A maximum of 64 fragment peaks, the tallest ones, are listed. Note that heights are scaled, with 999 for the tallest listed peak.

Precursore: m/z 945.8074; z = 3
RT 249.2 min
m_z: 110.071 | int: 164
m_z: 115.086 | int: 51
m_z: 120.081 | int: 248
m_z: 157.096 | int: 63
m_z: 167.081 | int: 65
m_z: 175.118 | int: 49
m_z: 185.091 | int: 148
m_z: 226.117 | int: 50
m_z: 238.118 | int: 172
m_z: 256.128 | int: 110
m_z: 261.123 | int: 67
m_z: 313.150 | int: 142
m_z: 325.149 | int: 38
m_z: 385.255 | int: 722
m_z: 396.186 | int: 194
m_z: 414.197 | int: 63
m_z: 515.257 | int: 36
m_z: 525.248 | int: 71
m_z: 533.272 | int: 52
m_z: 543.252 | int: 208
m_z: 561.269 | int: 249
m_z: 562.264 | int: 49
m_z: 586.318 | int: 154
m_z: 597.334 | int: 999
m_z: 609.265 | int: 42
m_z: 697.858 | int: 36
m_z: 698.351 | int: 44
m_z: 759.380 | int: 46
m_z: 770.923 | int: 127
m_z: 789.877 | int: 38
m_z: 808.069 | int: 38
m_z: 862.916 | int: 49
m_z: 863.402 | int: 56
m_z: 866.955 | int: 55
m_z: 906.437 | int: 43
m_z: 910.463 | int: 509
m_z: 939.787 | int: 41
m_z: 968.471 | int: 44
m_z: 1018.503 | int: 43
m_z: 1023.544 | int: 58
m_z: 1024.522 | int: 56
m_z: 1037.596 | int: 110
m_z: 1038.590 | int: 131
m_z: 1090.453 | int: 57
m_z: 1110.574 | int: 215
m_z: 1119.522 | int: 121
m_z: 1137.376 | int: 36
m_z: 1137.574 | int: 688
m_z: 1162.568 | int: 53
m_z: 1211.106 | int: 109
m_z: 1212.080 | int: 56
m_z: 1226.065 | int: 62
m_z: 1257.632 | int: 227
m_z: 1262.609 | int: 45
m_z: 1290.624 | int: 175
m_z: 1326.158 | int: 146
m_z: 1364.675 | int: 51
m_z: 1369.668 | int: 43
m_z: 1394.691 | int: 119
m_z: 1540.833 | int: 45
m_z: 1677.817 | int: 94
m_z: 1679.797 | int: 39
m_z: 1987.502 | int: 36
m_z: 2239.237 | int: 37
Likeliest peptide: PSAGTFPELDSPQLHFSLPTDPDPIR picked at isotope +1
Estimated confidence: probable
Monoisotopic mass: 2833.3923 Da | Bond coverage: 15 of 25 | Source protein: Protein mono-ADP-ribosyltransferase PARP4 (PARP4, Q9UKK3) | Position in protein: 1424-1449 | Species: Homo sapiens | Precursor neutral mass: 2834.400 Da (M+1 peak)
Assigned peaks:
110.071: H immonium
120.081: F immonium
157.096: a2
167.081: b2-18
175.118: y1
185.091: b2
226.117: int PQ
238.118: b3-18
256.128: b3
313.150: b4
385.255: y3
396.186: b5-18
414.197: b5
533.272: a6
543.252: b6-18
561.269: b6
597.334: y5
697.858: y12^2
862.916: b16^2
866.955: y15^2
906.437: b17^2
910.463: y8
939.787: parent-17^3
1023.544: y9
1024.522: y18^2
1110.574: y10
1119.522: b21^2
1137.574: y20^2
1211.106: y21^2
1257.632: y11
1394.691: y12

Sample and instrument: The sample derives from Homo sapiens. Sample details: fraction: 10. The sample was digested using trypsin. Fragmentation used: HCD.